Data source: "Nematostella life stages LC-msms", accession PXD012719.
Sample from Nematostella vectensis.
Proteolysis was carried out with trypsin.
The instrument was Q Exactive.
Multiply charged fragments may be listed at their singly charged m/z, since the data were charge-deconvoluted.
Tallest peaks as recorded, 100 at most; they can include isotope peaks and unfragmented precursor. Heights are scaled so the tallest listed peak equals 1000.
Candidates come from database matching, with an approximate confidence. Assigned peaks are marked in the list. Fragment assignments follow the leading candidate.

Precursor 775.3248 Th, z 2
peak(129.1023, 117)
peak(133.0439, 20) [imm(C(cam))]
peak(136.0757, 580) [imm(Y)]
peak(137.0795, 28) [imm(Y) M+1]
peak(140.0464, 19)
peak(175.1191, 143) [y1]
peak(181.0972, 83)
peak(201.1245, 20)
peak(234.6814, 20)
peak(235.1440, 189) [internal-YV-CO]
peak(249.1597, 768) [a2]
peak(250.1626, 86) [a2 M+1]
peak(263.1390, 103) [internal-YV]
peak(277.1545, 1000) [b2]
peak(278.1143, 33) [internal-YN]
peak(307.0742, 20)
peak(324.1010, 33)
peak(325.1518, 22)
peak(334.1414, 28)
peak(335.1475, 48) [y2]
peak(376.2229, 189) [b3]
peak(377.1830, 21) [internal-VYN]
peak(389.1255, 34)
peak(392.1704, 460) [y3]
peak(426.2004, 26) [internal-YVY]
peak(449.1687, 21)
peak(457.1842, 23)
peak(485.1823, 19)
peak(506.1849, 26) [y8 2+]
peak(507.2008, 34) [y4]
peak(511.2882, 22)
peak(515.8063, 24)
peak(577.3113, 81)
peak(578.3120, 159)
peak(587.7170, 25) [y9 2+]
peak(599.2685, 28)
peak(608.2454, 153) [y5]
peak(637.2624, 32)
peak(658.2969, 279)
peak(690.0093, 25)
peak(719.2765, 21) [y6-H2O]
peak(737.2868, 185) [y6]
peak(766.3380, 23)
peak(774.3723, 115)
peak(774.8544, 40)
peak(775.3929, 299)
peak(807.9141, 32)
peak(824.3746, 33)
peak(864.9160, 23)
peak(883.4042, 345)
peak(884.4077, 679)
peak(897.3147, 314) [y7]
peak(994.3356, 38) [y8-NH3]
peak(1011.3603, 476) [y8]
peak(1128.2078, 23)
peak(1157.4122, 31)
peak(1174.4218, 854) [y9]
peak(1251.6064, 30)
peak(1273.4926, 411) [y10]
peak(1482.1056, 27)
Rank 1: LYVYNC[Carbamidomethyl]ETDGC[Carbamidomethyl]R [0.99]
Molecular formula: C64H96N18O23S2
Monoisotopic mass: 1548.6337 Da
Precursor error: +0.9 ppm
Cleavages seen: 10 of 11
Taxon: Nematostella vectensis